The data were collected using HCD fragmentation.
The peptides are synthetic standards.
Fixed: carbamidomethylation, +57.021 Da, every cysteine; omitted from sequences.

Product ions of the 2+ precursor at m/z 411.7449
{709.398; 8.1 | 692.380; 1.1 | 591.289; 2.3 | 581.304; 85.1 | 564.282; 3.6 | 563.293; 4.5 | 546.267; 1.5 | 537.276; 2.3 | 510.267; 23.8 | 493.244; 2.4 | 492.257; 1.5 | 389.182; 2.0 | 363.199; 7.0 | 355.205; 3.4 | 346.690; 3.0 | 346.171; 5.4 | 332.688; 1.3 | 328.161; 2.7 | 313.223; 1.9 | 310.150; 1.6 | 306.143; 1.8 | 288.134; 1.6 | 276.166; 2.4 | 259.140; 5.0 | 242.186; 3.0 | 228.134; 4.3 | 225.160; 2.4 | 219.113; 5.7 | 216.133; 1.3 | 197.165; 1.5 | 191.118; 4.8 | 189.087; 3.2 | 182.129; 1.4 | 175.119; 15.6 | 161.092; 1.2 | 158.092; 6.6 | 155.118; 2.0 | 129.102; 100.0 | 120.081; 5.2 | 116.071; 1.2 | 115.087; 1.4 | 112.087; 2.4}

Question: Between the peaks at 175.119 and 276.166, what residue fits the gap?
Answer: The gap equals 101.047 and corresponds to threonine (T), which has a residue mass of 101.048.

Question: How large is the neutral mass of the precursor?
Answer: Result 821.475 Da; calc: (m/z − 1.00728) × 2.

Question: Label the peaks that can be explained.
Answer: y1 +R (175.119) | y2 +T (276.166) | y3 +S (363.199) | y4 +F (510.267) | y5 +A (581.304) | y6 +K (709.398) | y6++ (355.205) | b2 +LK (242.186) | b3 +A (313.223) | y1-NH3 (158.092) | y2-NH3 (259.140) | y3-NH3 (346.171) | y4-H2O (492.257) | y4-NH3 (493.244) | y5-H2O (563.293) | y5-NH3 (564.282) | y6-NH3++ (346.690) | b2-NH3 (225.160) | internal ST-CO (161.092) | internal ST (189.087) | internal AF-CO (191.118) | internal AF (219.113) | internal AFS-H2O (288.134) | internal AFS (306.143) | imm(R-NH3) (112.087) | imm(F) (120.081)

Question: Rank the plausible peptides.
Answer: LKAFSTR
ID confidence: 99%